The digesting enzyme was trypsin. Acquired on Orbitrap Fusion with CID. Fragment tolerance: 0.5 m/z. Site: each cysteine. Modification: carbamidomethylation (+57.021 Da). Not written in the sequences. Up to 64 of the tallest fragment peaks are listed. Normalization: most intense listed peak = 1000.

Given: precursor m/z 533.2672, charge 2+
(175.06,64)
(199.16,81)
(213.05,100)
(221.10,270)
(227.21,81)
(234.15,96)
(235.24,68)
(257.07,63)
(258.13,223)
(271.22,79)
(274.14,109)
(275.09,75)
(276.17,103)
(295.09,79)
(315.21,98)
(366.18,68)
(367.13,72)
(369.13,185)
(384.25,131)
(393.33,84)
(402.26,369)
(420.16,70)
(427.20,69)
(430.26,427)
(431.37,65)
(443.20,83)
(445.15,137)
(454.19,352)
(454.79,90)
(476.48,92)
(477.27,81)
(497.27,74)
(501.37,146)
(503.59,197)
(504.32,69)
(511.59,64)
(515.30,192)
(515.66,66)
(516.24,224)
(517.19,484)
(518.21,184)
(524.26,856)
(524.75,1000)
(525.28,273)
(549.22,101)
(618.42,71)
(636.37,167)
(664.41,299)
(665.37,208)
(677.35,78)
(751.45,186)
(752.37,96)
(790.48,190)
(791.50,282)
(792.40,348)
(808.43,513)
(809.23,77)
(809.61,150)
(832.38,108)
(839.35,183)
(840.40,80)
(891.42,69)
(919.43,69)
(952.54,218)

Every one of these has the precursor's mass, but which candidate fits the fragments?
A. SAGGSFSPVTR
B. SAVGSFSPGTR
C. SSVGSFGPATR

B

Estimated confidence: 99%
Matched peaks:
| m/z | ion |
|---|---|
| 175.06 | y1+ |
| 258.13 | b3+ |
| 276.17 | y2+ |
| 315.21 | b4+ |
| 384.25 | b5-H2O+ |
| 402.26 | b5+ |
| 430.26 | y4+ |
| 431.37 | y4+ 13C |
| 454.19 | y9++ |
| 517.19 | y5+ |
| 518.21 | y5+ 13C |
| 524.75 | p-H2O++ |
| 549.22 | b6+ |
| 618.42 | b7-H2O+ |
| 636.37 | b7+ |
| 664.41 | y6+ |
| 751.45 | y7+ |
| 752.37 | y7+ 13C |
| 790.48 | b9+ or y8-H2O+ |
| 808.43 | y8+ |
| 891.42 | b10+ |